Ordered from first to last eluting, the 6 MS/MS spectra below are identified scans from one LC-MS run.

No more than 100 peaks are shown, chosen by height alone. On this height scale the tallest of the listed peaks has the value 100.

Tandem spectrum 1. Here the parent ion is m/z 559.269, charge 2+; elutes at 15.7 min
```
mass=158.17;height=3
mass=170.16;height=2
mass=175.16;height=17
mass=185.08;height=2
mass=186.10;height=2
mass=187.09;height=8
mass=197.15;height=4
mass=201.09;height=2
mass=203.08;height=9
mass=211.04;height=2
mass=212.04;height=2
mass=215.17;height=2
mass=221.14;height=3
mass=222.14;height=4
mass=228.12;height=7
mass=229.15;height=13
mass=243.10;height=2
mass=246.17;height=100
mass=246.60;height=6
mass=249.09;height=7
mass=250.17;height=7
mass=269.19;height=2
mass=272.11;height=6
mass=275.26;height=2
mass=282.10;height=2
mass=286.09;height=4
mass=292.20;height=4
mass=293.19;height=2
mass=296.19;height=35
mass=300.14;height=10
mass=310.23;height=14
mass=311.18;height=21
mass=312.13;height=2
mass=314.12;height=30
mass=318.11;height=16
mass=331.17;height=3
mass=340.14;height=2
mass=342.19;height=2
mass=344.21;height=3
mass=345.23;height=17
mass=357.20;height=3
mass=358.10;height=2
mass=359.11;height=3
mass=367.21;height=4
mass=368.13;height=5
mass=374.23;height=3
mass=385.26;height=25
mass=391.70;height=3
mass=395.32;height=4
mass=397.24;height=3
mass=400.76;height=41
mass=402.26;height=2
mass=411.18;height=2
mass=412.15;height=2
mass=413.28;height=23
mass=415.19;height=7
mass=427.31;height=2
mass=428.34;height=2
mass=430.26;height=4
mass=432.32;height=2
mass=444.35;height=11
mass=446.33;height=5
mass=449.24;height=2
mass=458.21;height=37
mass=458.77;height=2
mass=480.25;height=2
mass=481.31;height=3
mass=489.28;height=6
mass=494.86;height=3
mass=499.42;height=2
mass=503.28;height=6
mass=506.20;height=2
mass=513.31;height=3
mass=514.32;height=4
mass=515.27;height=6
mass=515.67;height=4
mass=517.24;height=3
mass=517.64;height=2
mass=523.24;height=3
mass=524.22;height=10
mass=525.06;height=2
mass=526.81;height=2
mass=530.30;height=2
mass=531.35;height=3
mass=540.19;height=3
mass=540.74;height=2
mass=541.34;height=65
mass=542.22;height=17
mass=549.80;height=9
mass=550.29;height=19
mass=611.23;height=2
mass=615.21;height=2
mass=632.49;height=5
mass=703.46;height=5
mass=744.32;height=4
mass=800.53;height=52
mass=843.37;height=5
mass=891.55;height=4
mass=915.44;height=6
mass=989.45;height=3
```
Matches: {"SDDPAEEVKK": 0.99}
Annotation: a2 = 175.16; b2-18 = 185.08; b2 = 203.08; y2 = 275.26; b3-18 = 300.14; b3 = 318.11; y3 = 374.23; b4-18 = 397.24; y7(2+) = 400.76; b4 = 415.19; y8(2+) = 458.21; y4 = 503.28; parent-18(2+) = 550.29; b6 = 615.21; y5 = 632.49; y6 = 703.46; b7 = 744.32; y7 = 800.53; b8 = 843.37; y8 = 915.44

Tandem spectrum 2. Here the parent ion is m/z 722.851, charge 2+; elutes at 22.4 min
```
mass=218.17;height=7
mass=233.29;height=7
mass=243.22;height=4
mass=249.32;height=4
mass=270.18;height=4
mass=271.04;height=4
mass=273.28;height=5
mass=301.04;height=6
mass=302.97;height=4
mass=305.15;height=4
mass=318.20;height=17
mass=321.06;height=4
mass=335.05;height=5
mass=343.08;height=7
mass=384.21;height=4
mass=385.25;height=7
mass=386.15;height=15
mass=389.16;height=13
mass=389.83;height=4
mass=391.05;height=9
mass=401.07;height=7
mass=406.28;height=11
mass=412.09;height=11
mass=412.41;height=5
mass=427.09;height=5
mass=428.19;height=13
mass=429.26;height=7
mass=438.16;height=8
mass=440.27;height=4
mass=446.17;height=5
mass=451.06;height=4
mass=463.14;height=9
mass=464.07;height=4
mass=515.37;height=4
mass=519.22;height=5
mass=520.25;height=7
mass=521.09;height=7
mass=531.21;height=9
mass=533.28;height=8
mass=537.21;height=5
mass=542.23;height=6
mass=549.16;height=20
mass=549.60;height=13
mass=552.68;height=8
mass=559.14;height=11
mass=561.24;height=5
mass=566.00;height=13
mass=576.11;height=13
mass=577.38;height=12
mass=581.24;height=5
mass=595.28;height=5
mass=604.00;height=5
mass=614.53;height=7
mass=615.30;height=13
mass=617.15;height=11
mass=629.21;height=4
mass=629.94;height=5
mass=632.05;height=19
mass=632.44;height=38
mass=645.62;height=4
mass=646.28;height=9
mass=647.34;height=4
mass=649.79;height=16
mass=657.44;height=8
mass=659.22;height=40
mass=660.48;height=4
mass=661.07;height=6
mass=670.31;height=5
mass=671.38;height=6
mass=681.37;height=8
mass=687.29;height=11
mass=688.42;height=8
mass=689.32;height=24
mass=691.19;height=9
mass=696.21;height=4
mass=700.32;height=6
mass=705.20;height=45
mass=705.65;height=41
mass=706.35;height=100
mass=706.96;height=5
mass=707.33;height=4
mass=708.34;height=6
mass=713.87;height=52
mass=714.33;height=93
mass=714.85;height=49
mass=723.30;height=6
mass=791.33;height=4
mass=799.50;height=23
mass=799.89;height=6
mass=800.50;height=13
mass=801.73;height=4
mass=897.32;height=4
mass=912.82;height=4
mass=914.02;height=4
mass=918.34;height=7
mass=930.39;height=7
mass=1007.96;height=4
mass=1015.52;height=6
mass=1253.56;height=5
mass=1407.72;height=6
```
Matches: {"QADDTDQRPSLAK": 0.99}
Annotation: y2 = 218.17; b4-18 = 412.09; y5 = 515.37; b5 = 531.21; y10(2+) = 566.00; b6-17 = 629.21; b6 = 646.28; b6 isotope = 647.34; b12(2+) or y12-18(2+) = 649.79; y12(2+) = 659.22; y6 = 671.38; parent-18(2+) = 714.33; y7 = 799.50; b8 = 930.39; y9 = 1015.52

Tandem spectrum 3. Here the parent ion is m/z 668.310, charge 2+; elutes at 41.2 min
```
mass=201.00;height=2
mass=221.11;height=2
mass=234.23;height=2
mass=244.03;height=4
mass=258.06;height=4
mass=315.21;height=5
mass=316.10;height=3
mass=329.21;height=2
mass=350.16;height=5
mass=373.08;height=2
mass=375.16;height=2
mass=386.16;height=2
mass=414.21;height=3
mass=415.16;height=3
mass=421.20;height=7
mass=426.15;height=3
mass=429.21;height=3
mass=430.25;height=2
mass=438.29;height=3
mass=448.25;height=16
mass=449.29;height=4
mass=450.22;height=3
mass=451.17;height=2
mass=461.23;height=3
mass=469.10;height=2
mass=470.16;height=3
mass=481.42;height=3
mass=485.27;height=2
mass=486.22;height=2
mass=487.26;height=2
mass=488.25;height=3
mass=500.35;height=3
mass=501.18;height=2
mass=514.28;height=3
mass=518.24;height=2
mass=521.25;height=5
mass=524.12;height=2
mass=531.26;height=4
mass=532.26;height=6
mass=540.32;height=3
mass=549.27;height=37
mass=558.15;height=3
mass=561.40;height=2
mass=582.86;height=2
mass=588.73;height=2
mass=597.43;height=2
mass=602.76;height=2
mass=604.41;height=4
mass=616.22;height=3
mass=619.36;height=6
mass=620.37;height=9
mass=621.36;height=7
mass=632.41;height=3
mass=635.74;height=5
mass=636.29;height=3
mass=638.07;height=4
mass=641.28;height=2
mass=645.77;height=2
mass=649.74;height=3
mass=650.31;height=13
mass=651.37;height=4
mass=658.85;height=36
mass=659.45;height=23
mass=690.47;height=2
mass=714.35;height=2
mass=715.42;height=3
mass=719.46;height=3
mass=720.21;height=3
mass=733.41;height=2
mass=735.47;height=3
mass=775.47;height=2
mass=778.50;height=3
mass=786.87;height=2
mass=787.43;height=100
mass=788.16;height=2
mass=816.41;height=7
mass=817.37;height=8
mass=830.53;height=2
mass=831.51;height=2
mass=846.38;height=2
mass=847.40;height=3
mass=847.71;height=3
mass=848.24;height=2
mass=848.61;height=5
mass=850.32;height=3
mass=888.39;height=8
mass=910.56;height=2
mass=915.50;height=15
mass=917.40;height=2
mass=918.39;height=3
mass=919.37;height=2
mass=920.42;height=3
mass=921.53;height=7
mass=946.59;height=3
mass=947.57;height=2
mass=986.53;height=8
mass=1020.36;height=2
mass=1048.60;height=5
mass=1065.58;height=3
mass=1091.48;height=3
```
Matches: {"YGEAQPEISEGR": 0.99}
Annotation: b3 = 350.16; b4 = 421.20; y4 = 448.25; y4 isotope = 449.29; a5 = 521.25; b5-18 = 531.26; b5-17 = 532.26; b5 = 549.27; parent-18(2+) = 658.85; y7 = 787.43; b8 = 888.39; y8 = 915.50; y9 = 986.53

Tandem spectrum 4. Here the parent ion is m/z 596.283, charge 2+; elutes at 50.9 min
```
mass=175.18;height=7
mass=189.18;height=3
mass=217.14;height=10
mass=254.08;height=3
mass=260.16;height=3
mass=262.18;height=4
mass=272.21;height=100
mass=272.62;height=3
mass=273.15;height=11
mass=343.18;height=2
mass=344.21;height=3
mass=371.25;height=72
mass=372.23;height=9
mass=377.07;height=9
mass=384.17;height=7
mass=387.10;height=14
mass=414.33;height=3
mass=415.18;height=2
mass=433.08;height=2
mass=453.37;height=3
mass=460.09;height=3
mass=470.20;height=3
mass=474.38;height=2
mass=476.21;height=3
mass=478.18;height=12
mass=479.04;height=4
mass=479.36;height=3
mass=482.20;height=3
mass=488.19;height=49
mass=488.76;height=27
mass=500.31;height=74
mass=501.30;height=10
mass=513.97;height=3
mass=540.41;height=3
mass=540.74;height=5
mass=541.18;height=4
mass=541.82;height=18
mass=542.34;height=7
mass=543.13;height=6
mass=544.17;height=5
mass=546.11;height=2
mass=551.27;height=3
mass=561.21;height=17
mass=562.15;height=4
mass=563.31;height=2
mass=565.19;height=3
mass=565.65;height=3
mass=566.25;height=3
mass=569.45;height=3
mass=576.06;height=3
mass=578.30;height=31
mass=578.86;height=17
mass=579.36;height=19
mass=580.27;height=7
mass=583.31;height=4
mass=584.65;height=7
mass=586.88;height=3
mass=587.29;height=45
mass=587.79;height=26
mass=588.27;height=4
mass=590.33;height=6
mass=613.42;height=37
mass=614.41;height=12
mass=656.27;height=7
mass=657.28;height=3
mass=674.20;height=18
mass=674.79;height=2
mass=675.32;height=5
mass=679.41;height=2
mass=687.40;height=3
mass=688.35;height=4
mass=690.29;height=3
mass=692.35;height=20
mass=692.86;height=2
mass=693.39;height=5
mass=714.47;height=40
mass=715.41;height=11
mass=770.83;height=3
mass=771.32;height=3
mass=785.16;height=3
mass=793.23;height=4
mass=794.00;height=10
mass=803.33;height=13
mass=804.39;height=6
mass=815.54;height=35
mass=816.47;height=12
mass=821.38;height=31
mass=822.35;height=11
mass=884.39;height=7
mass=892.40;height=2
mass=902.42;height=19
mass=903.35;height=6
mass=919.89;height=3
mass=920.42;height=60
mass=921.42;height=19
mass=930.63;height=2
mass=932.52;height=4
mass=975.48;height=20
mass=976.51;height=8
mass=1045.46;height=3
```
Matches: {"TDC[Carbamidomethyl]TTLEVPR": 0.99}
Annotation: y1 = 175.18; a2 = 189.18; b2 = 217.14; y2 = 272.21; y3 = 371.25; y3 isotope = 372.23; b3 = 377.07; b4-18 = 460.09; b4 = 478.18; b4 isotope = 479.04; y8(2+) = 488.19; y4 = 500.31; y4 isotope = 501.30; a5 = 551.27; b5-18 = 561.21; b5-18 isotope = 562.15; parent-18(2+) = 587.29; y5 = 613.42; y5 isotope = 614.41; b6 = 692.35; y6 = 714.47; y6 isotope = 715.41; b7-18 = 803.33; b7-18 isotope = 804.39; y7 = 815.54; y7 isotope = 816.47; b7 = 821.38; b7 isotope = 822.35; b8-18 = 902.42; b8-18 isotope = 903.35; b8 = 920.42; b8 isotope = 921.42; y8 = 975.48; y8 isotope = 976.51

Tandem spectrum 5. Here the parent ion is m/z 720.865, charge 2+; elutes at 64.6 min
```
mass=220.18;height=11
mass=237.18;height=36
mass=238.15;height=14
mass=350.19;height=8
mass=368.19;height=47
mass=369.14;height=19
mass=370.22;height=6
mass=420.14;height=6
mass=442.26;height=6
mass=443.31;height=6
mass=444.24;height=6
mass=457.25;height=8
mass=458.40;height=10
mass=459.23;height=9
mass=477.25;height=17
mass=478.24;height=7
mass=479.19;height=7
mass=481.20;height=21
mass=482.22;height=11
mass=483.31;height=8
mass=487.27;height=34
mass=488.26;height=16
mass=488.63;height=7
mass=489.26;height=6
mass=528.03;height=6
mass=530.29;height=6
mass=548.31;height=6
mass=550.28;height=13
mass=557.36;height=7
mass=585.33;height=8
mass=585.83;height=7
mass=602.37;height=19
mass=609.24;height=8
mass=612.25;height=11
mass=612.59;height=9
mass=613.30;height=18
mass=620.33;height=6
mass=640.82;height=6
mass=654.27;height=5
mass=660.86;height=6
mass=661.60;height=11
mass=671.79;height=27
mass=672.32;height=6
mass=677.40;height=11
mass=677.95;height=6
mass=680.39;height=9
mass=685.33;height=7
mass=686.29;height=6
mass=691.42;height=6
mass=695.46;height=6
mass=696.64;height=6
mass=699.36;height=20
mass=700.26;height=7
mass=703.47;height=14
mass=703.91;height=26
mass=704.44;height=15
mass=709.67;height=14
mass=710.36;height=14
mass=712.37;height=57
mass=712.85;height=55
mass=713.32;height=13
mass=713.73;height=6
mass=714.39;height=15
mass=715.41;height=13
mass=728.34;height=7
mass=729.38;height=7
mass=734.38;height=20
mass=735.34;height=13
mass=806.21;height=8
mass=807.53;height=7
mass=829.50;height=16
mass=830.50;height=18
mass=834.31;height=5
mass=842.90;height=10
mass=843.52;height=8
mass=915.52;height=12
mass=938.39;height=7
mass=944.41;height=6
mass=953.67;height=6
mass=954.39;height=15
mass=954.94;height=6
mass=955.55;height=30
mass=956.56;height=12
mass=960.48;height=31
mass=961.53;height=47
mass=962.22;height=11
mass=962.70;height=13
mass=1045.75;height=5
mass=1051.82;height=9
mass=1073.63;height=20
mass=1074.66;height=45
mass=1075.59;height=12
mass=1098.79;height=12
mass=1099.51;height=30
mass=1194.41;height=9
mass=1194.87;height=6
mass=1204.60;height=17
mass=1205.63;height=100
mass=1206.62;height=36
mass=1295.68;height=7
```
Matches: {"VHMIMDNLPAATK": 0.99}
Annotation: b2 = 237.18; b3-18 = 350.19; b3 = 368.19; b4 = 481.20; y5 = 487.27; b5 = 612.25; a6 = 699.36; parent-17(2+) = 712.85; y7 = 714.39; y8 = 829.50; b8 = 954.39; y9 = 960.48; y10 = 1073.63; y11 = 1204.60

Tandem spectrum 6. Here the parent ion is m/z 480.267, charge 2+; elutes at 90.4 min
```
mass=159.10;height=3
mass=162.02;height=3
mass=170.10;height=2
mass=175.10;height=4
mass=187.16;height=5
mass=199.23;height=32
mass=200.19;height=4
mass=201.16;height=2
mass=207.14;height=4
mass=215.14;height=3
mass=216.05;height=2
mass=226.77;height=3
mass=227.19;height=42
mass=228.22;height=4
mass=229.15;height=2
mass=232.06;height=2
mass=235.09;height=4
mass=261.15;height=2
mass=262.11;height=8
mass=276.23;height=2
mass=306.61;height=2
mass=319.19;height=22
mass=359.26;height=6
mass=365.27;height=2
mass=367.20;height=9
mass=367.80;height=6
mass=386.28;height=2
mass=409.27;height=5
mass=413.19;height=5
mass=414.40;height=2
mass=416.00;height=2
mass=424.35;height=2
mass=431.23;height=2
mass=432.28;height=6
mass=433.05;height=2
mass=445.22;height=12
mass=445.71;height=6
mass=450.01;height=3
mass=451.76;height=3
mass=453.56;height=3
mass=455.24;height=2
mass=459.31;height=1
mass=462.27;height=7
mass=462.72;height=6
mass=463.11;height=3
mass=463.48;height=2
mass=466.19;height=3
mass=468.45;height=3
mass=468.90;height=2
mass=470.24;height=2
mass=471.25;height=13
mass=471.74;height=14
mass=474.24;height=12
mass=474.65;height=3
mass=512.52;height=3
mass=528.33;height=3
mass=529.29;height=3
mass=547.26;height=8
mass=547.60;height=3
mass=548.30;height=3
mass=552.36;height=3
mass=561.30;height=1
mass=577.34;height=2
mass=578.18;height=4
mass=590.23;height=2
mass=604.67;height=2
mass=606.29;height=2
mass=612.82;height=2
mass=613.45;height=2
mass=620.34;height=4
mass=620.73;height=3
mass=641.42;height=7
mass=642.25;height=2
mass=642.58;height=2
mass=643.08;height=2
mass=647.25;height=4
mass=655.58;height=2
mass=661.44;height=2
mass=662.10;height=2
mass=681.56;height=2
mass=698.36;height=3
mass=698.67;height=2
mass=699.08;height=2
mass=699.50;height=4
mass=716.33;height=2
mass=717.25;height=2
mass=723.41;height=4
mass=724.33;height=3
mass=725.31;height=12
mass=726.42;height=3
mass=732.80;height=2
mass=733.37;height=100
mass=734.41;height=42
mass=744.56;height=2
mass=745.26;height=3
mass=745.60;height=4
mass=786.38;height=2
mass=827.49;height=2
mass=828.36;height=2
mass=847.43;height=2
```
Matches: {"LLWDLGSR": 0.99}
Annotation: imm(W) = 159.10; y1 = 175.10; a2 = 199.23; b2 = 227.19; y2 = 262.11; y3 = 319.19; y6(2+) = 367.20; b3 = 413.19; y4 = 432.28; parent-18(2+) = 471.25; b4 = 528.33; y5 = 547.26; b5 = 641.42; b5 isotope = 642.25; b6 = 698.36; y6-17 = 716.33; y6 = 733.37; y6 isotope = 734.41

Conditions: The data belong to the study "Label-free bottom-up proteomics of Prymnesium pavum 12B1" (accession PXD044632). The origin of the sample is Prymnesium parvum. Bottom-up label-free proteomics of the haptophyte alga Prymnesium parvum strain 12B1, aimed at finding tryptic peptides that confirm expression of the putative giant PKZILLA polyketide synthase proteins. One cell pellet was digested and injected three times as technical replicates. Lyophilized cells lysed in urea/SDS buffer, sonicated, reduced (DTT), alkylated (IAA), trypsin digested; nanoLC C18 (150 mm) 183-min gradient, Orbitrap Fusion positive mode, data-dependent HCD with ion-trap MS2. Peptides were produced with trypsin as the protease. Fragment spectra were generated by CID and measured on Orbitrap Fusion. Fragment masses are of low resolution, good to about 0.5 m/z.